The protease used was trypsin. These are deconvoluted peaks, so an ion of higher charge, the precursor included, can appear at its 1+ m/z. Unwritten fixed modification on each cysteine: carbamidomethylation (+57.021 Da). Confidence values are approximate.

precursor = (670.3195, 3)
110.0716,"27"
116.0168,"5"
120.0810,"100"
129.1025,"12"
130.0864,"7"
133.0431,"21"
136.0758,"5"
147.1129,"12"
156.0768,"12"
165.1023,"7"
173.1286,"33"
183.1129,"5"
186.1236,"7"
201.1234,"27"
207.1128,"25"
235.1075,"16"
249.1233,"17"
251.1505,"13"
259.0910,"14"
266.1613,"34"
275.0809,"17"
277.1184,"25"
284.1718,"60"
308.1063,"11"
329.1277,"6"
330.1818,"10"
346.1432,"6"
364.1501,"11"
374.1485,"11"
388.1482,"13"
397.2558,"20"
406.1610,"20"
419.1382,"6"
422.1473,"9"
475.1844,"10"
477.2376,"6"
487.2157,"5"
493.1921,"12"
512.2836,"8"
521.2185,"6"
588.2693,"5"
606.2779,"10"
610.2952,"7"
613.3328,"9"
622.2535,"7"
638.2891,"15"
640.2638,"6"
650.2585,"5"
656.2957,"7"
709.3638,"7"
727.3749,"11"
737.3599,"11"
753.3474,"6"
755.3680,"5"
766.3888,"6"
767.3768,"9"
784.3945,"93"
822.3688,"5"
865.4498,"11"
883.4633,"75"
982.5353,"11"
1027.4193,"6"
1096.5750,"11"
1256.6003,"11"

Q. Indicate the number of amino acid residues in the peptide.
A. It contains 17 residues.

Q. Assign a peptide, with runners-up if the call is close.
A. ISFEEFCNVVGNTDIHK (confidence 99%)

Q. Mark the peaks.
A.
* 120.08 = F immonium
* 784.39 = y_7
* 883.46 = y_8
* 284.17 = y_2
* 266.16 = y_2-H2O
* 173.13 = a_2
* 110.07 = H immonium
* 201.12 = b_2
* 277.12 = internal-FE
* 207.11 = internal-SF-CO
* 133.04 = C(cam) immonium
* 406.16 = internal-FEE
* 397.26 = y_3
* 249.12 = internal-FE-CO
* 275.08 = internal-CN
* 235.11 = internal-SF
* 259.09 = internal-EE
* 388.15 = internal-GNTD
* 251.15 = internal-IH
* 493.19 = internal-SFEE
* 147.11 = y_1
* 129.10 = y_1-H2O
* 1096.58 = y_10
* 364.15 = internal-SFE
* 982.54 = y_9
* 865.45 = y_8-H2O
* 308.11 = internal-FC
* 1256.60 = y_11
* 374.15 = internal-CNV
* 727.37 = y_6
* 606.28 = b_5
* 330.18 = b_3-H2O
* 422.15 = internal-FCN
* 613.33 = y_5
* 512.28 = y_4
* 709.36 = y_6-H2O
* 130.09 = y_1-NH3
* 766.39 = y_7-H2O
* 753.35 = b_6
* 521.22 = internal-FCNV
* 477.24 = b_4
* 1027.42 = b_8
* 588.27 = b_5-H2O
* 183.11 = b_2-H2O

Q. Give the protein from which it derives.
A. Calcineurin subunit B type 2 isoform X1 (LOC118267506, A0A9R0D2G2, Spodoptera frugiperda), residues 160 to 176 (shared; other genes: 2).

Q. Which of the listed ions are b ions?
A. b2, b4, b5, b6 and b8.

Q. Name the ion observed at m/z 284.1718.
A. The m/z 284.1718 peak is y_2, meaning the last 2 residues (HK), charge 1+.